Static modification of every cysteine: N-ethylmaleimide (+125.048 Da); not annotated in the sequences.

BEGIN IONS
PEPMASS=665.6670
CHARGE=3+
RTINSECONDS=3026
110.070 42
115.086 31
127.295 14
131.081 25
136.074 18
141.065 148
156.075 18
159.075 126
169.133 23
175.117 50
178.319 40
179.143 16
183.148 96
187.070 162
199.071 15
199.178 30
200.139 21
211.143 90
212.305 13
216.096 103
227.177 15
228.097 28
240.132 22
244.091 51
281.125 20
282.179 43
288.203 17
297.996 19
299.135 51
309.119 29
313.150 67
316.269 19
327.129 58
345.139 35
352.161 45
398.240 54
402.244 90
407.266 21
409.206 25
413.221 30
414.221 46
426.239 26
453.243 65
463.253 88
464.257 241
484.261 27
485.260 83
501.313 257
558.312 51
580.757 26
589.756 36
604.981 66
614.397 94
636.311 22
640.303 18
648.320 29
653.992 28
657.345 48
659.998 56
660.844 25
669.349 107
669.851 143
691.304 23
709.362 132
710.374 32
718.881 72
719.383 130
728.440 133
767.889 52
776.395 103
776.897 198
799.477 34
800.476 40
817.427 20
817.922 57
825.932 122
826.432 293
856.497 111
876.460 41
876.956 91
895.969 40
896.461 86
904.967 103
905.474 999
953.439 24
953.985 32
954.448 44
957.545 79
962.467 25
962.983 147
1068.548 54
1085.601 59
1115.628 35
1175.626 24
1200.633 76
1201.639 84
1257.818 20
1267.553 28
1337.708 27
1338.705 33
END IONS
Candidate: ADGTVDVHDQTGANIVNLR (0.50); ADGTVDVHDQTGANLVNLR (0.50)
I/L variants: identical fragment masses.
Explained peaks (top candidate): [(175.117, "y1 +R"), (288.203, "y2 +L"), (402.244, "y3 +N"), (501.313, "y4 +V"), (614.397, "y5 +I"), (728.440, "y6 +N"), (799.477, "y7 +A"), (856.497, "y8 +G"), (957.545, "y9 +T"), (1085.601, "y10 +Q"), (1200.633, "y11 +D"), (669.349, "y12^2+ +H"), (718.881, "y13^2+ +V"), (776.395, "y14^2+ +D"), (825.932, "y15^2+ +V"), (876.460, "y16^2+ +T"), (904.967, "y17^2+ +G"), (962.467, "y18^2+ +D"), (187.070, "b2 +AD"), (244.091, "b3 +G"), (345.139, "b4 +T"), (1267.553, "b13"), (691.304, "b14^2+ +N"), (660.844, "y12-17^2+"), (710.374, "y13-17^2+"), (767.889, "y14-17^2+"), (817.427, "y15-17^2+"), (895.969, "y17-18^2+"), (896.461, "y17-17^2+"), (327.129, "b4-18"), (589.756, "b12-18^2+"), (159.075, "a2"), (216.096, "a3"), (659.998, "parent-17^3+"), (352.161, "DVH internal"), (398.240, "ANIV internal"), (110.070, "imm. H"), (669.851, "y12^2+ isotope"), (1201.639, "y11 isotope")]

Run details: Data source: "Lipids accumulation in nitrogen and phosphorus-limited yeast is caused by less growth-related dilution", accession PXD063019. Species in the dataset: Yarrowia lipolytica and Rhodotorula toruloides. The sample: strain: IFO0880; material: cells; method: label-free data-dependent acquisition, Orbitrap Fusion Lumos. The peptides come from proteins digested with trypsin. MS/MS fragmentation: HCD.